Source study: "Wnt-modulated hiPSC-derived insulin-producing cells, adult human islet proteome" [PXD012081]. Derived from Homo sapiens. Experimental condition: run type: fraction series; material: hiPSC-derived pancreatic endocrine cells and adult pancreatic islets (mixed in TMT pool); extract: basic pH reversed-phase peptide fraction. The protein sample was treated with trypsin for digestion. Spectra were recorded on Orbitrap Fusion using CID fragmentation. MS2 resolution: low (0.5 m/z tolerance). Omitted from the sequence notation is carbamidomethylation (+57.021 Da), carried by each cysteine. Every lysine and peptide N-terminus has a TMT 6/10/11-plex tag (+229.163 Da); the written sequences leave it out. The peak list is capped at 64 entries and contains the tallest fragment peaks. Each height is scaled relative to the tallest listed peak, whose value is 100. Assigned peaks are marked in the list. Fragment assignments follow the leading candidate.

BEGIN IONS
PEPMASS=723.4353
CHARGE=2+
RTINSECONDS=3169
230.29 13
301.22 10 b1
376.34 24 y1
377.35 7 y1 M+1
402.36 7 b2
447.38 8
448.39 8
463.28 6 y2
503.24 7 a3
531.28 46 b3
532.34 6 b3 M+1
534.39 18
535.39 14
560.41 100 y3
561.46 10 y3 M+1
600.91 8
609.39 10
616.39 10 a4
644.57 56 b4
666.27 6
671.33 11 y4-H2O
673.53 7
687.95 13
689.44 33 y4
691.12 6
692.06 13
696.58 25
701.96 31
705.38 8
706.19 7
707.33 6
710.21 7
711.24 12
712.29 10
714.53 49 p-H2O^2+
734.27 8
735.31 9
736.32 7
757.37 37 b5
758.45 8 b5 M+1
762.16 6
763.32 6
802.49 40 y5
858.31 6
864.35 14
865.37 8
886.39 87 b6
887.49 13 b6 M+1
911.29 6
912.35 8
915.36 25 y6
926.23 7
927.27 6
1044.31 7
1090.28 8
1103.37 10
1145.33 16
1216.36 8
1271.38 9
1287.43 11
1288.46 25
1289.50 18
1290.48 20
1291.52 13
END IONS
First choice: ATEIIEPSK - secure
Mods: only the fixed ones
Formula: C59[13C]8H114N12[15N]2O20
Monoisotopic mass: 1444.8543 Da
Precursor error: +1.2 ppm
Backbone bonds with an ion: 8 of 8
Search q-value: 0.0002
Species: Homo sapiens
Order not fixed by the main ion series: none